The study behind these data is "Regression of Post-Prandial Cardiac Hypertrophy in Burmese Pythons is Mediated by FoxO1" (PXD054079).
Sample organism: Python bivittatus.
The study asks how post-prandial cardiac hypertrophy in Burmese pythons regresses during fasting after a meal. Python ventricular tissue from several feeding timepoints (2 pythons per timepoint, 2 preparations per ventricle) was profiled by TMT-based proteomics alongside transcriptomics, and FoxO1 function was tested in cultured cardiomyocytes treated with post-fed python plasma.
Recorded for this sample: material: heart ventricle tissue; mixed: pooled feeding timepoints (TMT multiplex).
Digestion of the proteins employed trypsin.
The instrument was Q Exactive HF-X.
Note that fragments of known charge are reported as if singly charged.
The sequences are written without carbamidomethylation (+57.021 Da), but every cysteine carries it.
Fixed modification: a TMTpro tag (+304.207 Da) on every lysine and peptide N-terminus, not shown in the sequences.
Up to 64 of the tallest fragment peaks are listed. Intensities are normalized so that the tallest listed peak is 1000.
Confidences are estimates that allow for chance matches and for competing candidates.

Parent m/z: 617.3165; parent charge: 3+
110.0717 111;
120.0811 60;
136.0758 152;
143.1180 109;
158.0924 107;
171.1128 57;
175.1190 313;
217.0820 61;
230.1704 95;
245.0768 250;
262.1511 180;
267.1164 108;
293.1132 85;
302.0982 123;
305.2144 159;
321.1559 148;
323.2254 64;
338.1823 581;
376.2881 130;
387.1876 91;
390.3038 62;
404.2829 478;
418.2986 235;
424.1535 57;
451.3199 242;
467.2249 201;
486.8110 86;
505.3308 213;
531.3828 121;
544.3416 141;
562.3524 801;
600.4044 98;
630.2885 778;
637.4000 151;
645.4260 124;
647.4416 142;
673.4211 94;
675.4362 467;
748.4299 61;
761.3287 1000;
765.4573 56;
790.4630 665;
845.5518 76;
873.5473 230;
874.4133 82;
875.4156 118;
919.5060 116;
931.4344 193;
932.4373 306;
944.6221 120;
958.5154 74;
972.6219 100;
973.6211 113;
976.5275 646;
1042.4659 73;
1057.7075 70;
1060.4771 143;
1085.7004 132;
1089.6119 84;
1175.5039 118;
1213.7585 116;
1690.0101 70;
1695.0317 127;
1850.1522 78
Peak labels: 175.1190 y1+ | 338.1823 y2+ | 467.2249 y3+ | 630.2885 y4+ | 761.3287 y5+ | 874.4133 y6+ | 931.4344 y7+ | 1060.4771 y8+ | 1175.5039 y9+ | 404.2829 b1+ | 505.3308 b2+ | 562.3524 b3+ | 675.4362 b4+ | 790.4630 b5+ | 919.5060 b6+ | 976.5275 b7+ | 1089.6119 b8+ | 158.0924 y1-NH3+ | 321.1559 y2-NH3+ | 1042.4659 y8-H2O+ | 544.3416 b3-H2O+ | 958.5154 b7-H2O+ | 376.2881 a1+ | 647.4416 a4+ | 143.1180 internal GL-CO | 171.1128 internal GL | 217.0820 internal DE-CO | 245.0768 internal DE | 293.1132 internal YE | 302.0982 internal DEG | 387.1876 internal TGLD | 424.1535 internal MYE | 136.0758 Imm-Y | 305.2144 cleaved tag
Potential peptides:
- VTGLDEGLMYEYR 0.99
Mods: only the fixed ones; Calculated mass: 1848.9252 Da; Bond coverage: 12 of 12; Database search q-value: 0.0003